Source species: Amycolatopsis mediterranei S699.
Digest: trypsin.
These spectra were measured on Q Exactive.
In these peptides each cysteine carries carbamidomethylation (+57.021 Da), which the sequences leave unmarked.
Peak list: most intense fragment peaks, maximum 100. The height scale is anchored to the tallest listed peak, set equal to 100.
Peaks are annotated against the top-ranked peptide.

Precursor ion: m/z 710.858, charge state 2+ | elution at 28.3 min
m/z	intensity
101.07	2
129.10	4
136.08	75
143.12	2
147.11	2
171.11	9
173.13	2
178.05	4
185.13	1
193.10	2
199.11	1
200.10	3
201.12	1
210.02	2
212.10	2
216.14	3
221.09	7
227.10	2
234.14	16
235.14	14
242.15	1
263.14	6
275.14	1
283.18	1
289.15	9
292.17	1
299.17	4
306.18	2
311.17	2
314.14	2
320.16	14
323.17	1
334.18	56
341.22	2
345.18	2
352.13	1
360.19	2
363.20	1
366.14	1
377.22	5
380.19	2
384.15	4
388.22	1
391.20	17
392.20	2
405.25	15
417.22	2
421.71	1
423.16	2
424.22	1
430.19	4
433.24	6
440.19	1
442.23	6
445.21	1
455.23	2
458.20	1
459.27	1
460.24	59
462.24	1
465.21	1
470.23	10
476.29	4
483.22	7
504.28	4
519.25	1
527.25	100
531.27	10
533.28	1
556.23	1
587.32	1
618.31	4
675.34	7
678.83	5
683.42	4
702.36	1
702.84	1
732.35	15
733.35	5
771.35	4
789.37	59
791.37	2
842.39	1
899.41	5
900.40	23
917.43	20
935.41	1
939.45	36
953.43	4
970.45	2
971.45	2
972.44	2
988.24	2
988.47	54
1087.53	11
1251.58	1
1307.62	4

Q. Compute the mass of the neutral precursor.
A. Using (m/z − 1.00728) × 2, the mass is 1419.701 Da.

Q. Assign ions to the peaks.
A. 147.11 (y1), 234.14 (y2), 460.24 (y4), 531.27 (y5), 618.31 (y6), 732.35 (y8), 789.37 (y9), 917.43 (y10), 988.47 (y11), 1087.53 (y12), 1307.62 (y14), 171.11 (b2), 334.18 (b3), 433.24 (b4), 504.28 (b5), 129.10 (y1-H2O), 216.14 (y2-H2O), 345.18 (y3-H2O), 442.23 (y4-H2O), 771.35 (y9-H2O), 899.41 (y10-H2O), 900.40 (y10-NH3), 970.45 (y11-H2O), 143.12 (a2), 306.18 (a3), 476.29 (a5), 193.10 (int GY-CO), 199.11 (int PE-CO), 200.10 (int AQ), 221.09 (int GY), 227.10 (int PE), 235.14 (int YV-CO), 263.14 (int YV), 299.17 (int VAQ), 314.14 (int PES), 320.16 (int GYV), 391.20 (int GYVA), 462.24 (int YVAQ), 101.07 (imm. Q), 136.08 (imm. Y), 971.45 (y11-H2O 13C)

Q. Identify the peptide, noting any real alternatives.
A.
* IGYVAQGGGSAPESK: near certain